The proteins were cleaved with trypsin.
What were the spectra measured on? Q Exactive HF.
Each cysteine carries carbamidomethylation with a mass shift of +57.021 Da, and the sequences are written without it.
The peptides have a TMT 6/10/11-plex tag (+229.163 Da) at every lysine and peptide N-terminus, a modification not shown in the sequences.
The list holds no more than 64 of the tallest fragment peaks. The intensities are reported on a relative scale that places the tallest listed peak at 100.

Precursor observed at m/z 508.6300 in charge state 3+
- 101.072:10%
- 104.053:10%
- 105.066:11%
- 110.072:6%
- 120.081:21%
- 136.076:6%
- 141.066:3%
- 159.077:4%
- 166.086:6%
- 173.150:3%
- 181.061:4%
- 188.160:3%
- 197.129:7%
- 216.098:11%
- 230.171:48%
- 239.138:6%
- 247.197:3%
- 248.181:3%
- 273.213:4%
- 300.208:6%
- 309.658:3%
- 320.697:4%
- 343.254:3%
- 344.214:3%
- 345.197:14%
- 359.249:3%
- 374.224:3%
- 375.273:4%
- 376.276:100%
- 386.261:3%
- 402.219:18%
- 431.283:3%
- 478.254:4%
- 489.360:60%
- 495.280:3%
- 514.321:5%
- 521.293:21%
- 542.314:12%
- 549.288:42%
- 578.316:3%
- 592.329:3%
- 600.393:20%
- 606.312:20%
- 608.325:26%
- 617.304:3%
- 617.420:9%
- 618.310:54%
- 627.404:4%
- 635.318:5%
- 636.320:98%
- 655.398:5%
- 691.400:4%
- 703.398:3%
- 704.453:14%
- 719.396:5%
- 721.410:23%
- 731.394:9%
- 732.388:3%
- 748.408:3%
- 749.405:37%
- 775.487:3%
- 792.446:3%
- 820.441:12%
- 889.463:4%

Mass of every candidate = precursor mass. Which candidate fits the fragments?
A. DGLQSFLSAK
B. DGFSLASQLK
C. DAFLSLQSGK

It's B: DGFSLASQLK.

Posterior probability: 90%
Marked peaks: 101.072 = immonium Q; 120.081 = immonium F; 141.066 = internal-AS-18; 159.077 = internal-AS; 216.098 = internal-SQ; 230.171 = intact tag; 344.214 = y4-17^2; 345.197 = b1; 359.249 = y1-17; 374.224 = a2; 376.276 = y1; 402.219 = b2; 489.360 = y2; 521.293 = a3; 549.288 = b3; 600.393 = y3-17; 608.325 = a4; 617.420 = y3; 618.310 = b4-18; 636.320 = b4; 704.453 = y4; 721.410 = a5; 731.394 = b5-18; 749.405 = b5; 775.487 = y5; 792.446 = a6; 820.441 = b6; 889.463 = b7-18